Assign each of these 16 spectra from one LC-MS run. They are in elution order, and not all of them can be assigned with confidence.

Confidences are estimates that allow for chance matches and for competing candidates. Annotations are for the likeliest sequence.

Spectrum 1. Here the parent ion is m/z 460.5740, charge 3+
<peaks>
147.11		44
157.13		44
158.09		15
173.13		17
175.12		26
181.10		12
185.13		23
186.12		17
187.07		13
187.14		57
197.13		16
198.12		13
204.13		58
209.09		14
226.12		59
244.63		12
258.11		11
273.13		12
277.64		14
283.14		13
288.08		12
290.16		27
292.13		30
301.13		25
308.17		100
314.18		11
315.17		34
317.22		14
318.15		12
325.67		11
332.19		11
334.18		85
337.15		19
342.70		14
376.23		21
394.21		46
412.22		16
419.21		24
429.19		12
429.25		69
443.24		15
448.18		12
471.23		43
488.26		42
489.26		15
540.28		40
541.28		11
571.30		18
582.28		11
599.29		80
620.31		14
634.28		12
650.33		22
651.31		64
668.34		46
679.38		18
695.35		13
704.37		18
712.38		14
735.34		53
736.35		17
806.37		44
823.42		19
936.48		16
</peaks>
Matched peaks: y1 147.11 | y2 204.13 | y3 332.19 | y4 429.25 | y5 540.28 | y6 668.34 | b3 308.17 | b4 471.23 | b5 599.29 | b6 712.38 | y2-H2O 186.12 | y3-H2O 314.18 | y3-NH3 315.17 | y4-NH3 412.22 | y6-NH3 651.31 | b3-H2O 290.16 | b6-NH3 695.35 | b7-NH3 823.42 | a4 443.24 | a5 571.30 | PQG internal 283.14 | QQ[-17.0265]P internal 337.15 | HYQ internal 429.19
Assignment: GLHYQIQQ[-17.0265]PQGK
Confidence: toss-up, 50%
Not ruled out: GLHYQIQ[-17.0265]QPQGK, long shot, 25%
The site of the modification is ambiguous.

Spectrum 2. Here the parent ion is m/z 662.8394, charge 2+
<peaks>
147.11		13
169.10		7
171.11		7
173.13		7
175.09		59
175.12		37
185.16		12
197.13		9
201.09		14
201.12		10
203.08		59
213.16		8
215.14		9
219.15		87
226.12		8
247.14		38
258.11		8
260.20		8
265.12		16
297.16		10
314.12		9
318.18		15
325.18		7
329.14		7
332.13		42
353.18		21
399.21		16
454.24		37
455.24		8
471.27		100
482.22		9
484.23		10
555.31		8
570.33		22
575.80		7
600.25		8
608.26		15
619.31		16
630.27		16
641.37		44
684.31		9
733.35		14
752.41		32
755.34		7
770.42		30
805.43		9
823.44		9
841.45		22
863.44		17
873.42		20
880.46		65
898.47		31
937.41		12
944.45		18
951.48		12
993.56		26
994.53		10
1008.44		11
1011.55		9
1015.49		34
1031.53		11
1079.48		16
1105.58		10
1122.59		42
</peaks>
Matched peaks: no assignments
Assignment: not identified

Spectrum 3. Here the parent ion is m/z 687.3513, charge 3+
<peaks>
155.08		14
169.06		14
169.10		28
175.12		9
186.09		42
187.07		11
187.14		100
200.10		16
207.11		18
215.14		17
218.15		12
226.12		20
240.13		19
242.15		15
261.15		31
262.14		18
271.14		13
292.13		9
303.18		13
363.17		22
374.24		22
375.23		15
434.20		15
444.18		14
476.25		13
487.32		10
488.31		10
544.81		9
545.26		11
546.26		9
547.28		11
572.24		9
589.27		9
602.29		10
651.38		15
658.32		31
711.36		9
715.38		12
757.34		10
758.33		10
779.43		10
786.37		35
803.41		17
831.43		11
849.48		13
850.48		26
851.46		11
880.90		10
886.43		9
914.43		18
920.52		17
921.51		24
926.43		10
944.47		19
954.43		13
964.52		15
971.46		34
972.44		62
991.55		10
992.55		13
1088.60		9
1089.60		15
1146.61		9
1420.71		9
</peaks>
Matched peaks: y2 261.15 | y3 374.24 | y4 487.32 | y6 779.43 | y7 850.48 | y8 921.51 | y9 992.55 | y10 1089.60 | y11 1146.61 | b2 215.14 | b6 658.32 | b7 786.37 | b8 914.43 | b9 971.46 | y16-NH3++ 886.43 | b9-NH3 954.43 | a2 187.14 | GPA internal 226.12 | PAA internal 240.13 | GRDD internal 444.18
Assignment: TIGRDDQQGPAAAQ[+0.9840]YIINK
Confidence: toss-up, 50%
Not ruled out: TIGRDDQQGPAAAQYIIN[+0.9840]K, long shot, 20%
The site of the modification is ambiguous.

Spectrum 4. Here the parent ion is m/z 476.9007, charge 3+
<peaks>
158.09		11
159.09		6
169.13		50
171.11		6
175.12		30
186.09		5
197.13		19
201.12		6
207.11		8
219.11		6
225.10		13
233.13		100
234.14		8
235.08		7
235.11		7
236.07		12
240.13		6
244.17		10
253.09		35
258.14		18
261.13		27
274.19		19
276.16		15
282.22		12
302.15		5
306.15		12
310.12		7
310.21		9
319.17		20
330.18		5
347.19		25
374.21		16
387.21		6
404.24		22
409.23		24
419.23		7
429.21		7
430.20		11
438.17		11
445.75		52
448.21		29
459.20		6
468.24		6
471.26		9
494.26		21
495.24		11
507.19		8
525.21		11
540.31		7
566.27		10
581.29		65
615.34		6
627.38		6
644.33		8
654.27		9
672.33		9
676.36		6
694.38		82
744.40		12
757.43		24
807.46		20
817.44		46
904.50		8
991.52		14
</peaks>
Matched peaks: y1 175.12 | y3 319.17 | y4 448.21 | y6 644.33 | y7 757.43 | y8 904.50 | y9 991.52 | b2 253.09 | b3 310.12 | b4 438.17 | b5 525.21 | y1-NH3 158.09 | y3-NH3 302.15 | y4-H2O 430.20 | b2-H2O 235.08 | b5-H2O 507.19 | b6-H2O 654.27 | a2 225.10 | LT[-18.0106]L internal 310.21
Assignment: DHGQSFLT[-18.0106]LESGR
Confidence: very likely, 85%
Not ruled out: none close

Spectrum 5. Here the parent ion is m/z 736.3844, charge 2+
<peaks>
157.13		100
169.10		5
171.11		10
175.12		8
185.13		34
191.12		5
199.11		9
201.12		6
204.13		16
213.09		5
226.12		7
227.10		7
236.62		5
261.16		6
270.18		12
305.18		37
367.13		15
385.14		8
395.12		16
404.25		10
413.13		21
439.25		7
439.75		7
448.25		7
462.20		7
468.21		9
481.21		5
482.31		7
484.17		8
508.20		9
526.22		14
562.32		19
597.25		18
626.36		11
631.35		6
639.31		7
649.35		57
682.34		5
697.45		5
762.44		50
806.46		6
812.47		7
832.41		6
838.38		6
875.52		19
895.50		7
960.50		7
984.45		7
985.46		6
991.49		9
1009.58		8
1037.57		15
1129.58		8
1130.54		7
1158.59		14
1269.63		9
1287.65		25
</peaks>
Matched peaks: y2 204.13 | y3 305.18 | y4 404.25 | y6 562.32 | y7 649.35 | y8 762.44 | y9 875.52 | y12 1158.59 | y13 1287.65 | b2 185.13 | b5 468.21 | b6 597.25 | y7-H2O 631.35 | y13-H2O 1269.63 | a2 157.13 | IS internal 201.12 | ED[-18.0106]GE internal 413.13
Assignment: ALED[-18.0106]GEIISGTVTGK
Confidence: likely, 65%
Not ruled out: ALEDGE[-18.0106]IISGTVTGK, long shot, 20%
The site of the modification is ambiguous.

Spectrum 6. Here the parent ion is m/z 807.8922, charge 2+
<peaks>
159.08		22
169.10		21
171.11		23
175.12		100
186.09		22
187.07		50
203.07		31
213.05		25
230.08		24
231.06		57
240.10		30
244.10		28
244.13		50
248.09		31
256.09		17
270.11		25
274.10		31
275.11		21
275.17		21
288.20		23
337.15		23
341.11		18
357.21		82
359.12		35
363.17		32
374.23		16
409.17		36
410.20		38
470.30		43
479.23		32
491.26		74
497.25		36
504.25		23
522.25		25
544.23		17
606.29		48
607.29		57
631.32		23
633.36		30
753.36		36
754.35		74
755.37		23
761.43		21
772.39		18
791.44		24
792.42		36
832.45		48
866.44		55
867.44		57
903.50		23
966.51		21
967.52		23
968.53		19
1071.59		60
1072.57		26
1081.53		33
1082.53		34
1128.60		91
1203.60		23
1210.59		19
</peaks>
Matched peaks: y2 244.13 | y3 357.21 | y4 470.30 | y5 633.36 | y6 761.43 | y7 832.45 | y8 903.50 | y10 1071.59 | y11 1128.60 | b2 231.06 | b3 359.12 | b2-H2O 213.05 | b3-H2O 341.11 | a2 203.07
Assignment: DDQQGPAAAQYIIN[-17.0265]K
Confidence: likely, 75%
Not ruled out: none close

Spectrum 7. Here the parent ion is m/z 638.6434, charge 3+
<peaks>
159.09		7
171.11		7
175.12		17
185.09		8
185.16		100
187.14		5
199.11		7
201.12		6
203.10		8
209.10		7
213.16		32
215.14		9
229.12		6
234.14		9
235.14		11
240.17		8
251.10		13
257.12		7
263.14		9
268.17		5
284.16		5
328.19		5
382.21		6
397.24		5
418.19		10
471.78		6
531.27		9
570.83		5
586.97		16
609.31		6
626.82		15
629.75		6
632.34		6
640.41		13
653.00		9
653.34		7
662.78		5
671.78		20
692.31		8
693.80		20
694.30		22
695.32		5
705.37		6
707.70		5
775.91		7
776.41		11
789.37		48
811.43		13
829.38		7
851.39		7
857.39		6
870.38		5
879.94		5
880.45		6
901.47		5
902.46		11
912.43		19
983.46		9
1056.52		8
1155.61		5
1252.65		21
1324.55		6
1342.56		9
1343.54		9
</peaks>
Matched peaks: y2 234.14 | y5 531.27 | y6 632.34 | y8 880.45 | y13++ 693.80 | y16++ 851.39 | b2 213.16 | y4-NH3++ 209.10 | b4-H2O 397.24 | a2 185.16 | IPG internal 268.17 | y13++ isotope 694.30
Assignment: IVTTIPGDQAFTTPAESK plus a calcium ion in place of two protons (+37.947 Da), site not determined
Confidence: toss-up, 40%
Not ruled out: none close

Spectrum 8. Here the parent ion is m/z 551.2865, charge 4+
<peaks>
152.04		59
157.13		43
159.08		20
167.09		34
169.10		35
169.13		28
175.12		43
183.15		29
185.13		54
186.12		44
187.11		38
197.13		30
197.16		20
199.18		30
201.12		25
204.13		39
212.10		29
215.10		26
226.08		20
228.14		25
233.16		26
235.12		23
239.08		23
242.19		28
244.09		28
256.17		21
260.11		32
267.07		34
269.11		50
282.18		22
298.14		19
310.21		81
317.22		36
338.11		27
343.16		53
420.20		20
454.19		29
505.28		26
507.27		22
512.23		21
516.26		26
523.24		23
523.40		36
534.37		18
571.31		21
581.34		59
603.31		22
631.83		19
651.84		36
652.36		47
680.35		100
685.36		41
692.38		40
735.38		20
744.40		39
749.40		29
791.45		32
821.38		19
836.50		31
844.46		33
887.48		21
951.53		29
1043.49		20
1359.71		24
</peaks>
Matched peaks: y1 204.13 | y2 317.22 | y4 505.28 | y6 749.40 | y10++ 603.31 | y11++ 631.83 | y12 1359.71 | y12++ 680.35 | y13++ 744.40 | b2 260.11 | y1-H2O 186.12 | y1-NH3 187.11
Assignment: MQDVQLKPGGYHVMLMGLK[+57.0215]
Confidence: toss-up, 55%
Not ruled out: MQDVQLKPGGYH[+57.0215]VMLMGLK, long shot, 10%
The site of the modification is ambiguous.

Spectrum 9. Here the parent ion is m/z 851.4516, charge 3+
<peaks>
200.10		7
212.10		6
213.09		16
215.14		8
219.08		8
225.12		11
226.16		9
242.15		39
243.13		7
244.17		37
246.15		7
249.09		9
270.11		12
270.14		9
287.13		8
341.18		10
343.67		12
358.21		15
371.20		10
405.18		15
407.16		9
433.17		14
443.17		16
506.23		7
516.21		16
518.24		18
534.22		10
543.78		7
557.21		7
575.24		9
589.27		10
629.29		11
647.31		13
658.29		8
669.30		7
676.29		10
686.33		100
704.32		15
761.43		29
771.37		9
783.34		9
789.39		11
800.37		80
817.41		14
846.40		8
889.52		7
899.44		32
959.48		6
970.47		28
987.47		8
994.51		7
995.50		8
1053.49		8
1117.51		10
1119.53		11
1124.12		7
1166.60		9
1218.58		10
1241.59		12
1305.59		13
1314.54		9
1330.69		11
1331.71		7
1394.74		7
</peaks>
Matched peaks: y2 246.15 | y7 761.43 | y8 889.52 | y13 1394.74 | b2 242.15 | b2-NH3 225.12
Assignment: LQLQQFVYHSGTLM[+15.9949]KPIYAAAR picked at isotope +1
Confidence: long shot, 30%
Not ruled out: LQLQ[+0.9840]QFVYHSGTLM[+15.9949]KPIYAAAR, long shot, 15%; LQLQQ[+0.9840]FVYHSGTLM[+15.9949]KPIYAAAR, long shot, 15%
A deamidated peptide is hard to tell from a heavier isotope of the unmodified one.

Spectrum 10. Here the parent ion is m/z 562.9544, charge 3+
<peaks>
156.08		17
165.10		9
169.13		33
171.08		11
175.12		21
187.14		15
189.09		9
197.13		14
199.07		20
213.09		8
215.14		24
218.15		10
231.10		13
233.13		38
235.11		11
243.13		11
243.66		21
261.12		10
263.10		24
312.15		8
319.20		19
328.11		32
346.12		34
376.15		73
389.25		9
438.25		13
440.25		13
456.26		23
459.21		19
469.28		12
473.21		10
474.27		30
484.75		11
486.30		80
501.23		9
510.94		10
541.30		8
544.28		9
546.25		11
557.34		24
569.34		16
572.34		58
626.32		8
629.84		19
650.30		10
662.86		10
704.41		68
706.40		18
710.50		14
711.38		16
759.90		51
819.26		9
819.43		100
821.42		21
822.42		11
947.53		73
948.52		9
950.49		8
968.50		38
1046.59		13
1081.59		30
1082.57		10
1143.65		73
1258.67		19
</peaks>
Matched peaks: y2 218.15 | y3 319.20 | y4 456.26 | y5 569.34 | y6 706.40 | y7 821.42 | y8 968.50 | y8++ 484.75 | y9 1081.59 | y9++ 541.30 | b2 263.10 | y4-H2O 438.25 | y8-H2O 950.49 | a2 235.11
Assignment: FN[+0.9840]TEIIFDHIHTAK
Confidence: very likely, 90%
Not ruled out: none close

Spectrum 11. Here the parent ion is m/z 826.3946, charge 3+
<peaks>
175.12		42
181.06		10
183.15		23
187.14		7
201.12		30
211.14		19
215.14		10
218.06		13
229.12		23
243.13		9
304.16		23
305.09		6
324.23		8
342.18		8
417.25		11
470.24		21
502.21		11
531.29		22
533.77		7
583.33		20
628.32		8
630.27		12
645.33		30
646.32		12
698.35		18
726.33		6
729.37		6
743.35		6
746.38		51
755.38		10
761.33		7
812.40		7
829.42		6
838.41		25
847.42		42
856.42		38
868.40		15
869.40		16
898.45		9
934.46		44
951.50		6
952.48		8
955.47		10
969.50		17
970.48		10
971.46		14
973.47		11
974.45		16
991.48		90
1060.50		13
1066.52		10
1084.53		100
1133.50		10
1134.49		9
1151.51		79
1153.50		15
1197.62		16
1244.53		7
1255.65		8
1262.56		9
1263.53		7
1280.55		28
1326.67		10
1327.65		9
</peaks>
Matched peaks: y1 175.12 | y2 304.16 | y3 417.25 | y4 531.29 | y5 645.33 | y6 746.38 | y7 847.42 | y8 934.46 | y9 991.48 | y10 1151.51 | y11 1280.55 | b2 211.14 | b3 324.23 | b5 583.33 | b6 698.35 | b7 755.38 | b8 856.42 | b9 969.50 | b10 1084.53 | b11 1197.62 | b12 1326.67 | y7-H2O 829.42 | y9-H2O 973.47 | y9-NH3 974.45 | y10-H2O 1133.50 | y10-NH3 1134.49 | y11-H2O 1262.56 | y11-NH3 1263.53 | b8-H2O 838.41 | b9-H2O 951.50 | b9-NH3 952.48 | b10-H2O 1066.52 | a2 183.15 | TI-CO internal 187.14 | ID-CO internal 201.12 | TI internal 215.14 | C[+57.0215]G internal 218.06 | ID internal 229.12 | IE internal 243.13 | C[+57.0215]GS internal 305.09 | PLM internal 342.18 | PLMQ internal 470.24
Assignment: IPLMQN[+0.9840]GTIDIEC[+57.0215]GSTTNNLER
Confidence: near certain, 98%
Not ruled out: none close

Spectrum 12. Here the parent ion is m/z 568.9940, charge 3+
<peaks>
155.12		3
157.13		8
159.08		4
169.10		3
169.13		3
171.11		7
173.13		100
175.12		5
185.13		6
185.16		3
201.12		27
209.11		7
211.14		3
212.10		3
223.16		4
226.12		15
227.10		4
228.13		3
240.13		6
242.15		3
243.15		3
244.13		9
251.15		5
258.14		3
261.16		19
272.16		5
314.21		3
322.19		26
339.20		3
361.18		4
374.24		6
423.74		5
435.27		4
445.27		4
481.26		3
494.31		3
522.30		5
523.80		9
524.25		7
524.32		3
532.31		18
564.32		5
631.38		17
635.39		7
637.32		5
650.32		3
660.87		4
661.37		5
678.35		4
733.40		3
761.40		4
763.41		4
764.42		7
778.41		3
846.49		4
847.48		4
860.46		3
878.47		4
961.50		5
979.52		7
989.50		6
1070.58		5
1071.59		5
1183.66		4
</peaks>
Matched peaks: y2 261.16 | y3 374.24 | y4 445.27 | y5 532.31 | y6 631.38 | y10 1070.58 | y11 1183.66 | y12++ 660.87 | b2 201.12 | b3 314.21 | b5 522.30 | b6 635.39 | b7 764.42 | b8 878.47 | b9 961.50 | b9++ 481.26 | y2-H2O 243.15 | y2-NH3 244.13 | y5-NH3++ 258.14 | b8-H2O 860.46 | a2 173.13 | a5 494.31 | LA-CO internal 157.13 | SA internal 159.08 | LA internal 185.13 | HL-CO internal 223.16 | LN internal 228.13 | HL internal 251.15 | SAL internal 272.16 | LAH internal 322.19 | LAHL internal 435.27 | y12++ isotope 661.37 | y10 isotope 1071.59
Assignment: TVLAHLENT[-18.0106]IVSALNK
Confidence: very likely, 85%
Not ruled out: none close

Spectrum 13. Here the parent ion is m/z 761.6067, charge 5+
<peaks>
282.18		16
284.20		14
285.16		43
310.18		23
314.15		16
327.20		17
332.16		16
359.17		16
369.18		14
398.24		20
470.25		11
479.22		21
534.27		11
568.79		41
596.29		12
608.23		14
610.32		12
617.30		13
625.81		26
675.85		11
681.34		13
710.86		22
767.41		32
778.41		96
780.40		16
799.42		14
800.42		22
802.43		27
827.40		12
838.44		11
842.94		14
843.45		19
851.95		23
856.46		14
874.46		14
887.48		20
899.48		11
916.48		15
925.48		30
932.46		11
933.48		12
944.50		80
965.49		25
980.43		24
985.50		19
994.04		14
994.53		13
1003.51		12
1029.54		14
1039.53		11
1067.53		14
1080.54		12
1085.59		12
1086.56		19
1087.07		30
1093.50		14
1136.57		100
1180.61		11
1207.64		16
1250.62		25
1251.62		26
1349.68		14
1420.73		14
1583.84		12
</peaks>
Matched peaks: no assignments
Assignment: unknown

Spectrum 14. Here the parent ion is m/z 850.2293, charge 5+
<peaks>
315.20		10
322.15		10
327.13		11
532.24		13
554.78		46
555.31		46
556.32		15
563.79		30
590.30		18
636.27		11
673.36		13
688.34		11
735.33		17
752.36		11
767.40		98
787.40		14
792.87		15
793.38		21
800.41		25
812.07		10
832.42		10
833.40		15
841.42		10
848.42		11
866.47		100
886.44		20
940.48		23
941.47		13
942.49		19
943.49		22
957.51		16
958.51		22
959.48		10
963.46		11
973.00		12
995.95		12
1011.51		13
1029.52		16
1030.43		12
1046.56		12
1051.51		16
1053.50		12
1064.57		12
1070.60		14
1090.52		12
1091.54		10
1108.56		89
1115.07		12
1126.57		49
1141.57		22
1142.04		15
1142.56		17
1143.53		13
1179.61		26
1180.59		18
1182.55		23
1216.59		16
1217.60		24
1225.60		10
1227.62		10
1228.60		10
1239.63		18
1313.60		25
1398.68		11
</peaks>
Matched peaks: no assignments
Assignment: none found

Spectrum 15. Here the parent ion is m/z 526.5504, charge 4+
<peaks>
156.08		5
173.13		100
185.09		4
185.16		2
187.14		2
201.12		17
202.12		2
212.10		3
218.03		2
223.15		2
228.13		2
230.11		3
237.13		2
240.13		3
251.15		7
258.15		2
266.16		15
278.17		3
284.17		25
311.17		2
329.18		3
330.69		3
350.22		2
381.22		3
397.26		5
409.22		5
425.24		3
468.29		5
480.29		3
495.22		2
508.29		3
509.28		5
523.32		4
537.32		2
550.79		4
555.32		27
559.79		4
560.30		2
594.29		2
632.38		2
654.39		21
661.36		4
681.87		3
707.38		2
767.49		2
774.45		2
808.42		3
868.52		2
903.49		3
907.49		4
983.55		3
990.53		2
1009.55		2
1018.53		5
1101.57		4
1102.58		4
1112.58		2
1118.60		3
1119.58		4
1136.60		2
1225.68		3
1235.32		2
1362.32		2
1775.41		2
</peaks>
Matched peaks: y2 284.17 | y3 397.26 | y4 468.29 | y5 555.32 | y5++ 278.17 | y6 654.39 | y8 868.52 | y9 983.55 | y11 1225.68 | y12++ 681.87 | b2 201.12 | b3 329.18 | y2-H2O 266.16 | y5-H2O 537.32 | b3-H2O 311.17 | a2 173.13 | QT-H2O internal 212.10 | HL-CO internal 223.15 | VQ internal 228.13 | QT internal 230.11 | VH internal 237.13 | VSA-H2O internal 240.13 | HL internal 251.15 | VSA internal 258.15 | LVH internal 350.22 | SAIH internal 409.22 | HLEN[+0.9840] internal 495.22
Assignment: TVQTVLVHLEN[+0.9840]TIVSAIHK
Confidence: near certain, 98%
Not ruled out: none close

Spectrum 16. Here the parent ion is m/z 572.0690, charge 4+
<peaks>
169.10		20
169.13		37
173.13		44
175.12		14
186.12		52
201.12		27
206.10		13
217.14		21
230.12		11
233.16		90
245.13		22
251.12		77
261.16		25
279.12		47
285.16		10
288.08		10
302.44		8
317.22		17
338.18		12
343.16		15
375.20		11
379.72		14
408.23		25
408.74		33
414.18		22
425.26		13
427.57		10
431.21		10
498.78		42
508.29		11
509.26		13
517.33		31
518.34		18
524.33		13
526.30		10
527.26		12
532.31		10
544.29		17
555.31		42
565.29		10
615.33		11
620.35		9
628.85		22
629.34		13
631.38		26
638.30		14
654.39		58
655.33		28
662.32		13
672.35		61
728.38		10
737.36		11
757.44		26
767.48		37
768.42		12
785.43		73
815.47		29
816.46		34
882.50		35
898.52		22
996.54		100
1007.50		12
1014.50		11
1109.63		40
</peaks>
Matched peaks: y3 317.22 | y5 517.33 | y6 654.39 | y7 767.48 | y8 882.50 | y9 996.54 | y9++ 498.78 | y10 1109.63 | y10++ 555.31 | y11++ 628.85 | b3 431.21 | b4 544.29 | b5 615.33 | b6 672.35 | b7 785.43 | b8 898.52 | b3-NH3 414.18 | b4-NH3 527.26 | b6-NH3 655.33 | b7-NH3 768.42 | a7 757.44 | SL-CO internal 173.13 | SL internal 201.12 | LM-CO internal 217.14 | FI-CO internal 233.16 | LM internal 245.13 | MF-CO internal 251.12 | FI internal 261.16 | MF internal 279.12 | IHS internal 338.18 | IND internal 343.16 | FIN internal 375.20
Assignment: NMK[+57.0215]IAGLLMFINDIHSLGLK
Confidence: likely, 65%
Not ruled out: [+57.0215]-NMKIAGLLMFINDIHSLGLK, long shot, 5%
The site of the modification is ambiguous.

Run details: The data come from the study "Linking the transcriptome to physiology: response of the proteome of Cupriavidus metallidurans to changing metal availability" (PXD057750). Taxon: Cupriavidus metallidurans CH34. Ultrasonication, ultracentrifugation into soluble and membrane fractions, SP3 digestion with trypsin/Lys-C, C18 cleanup; 180 min nanoLC gradient, Orbitrap Exploris 480 with FAIMS, label-free. Enzyme: trypsin. These are HCD spectra acquired on Orbitrap Exploris 480.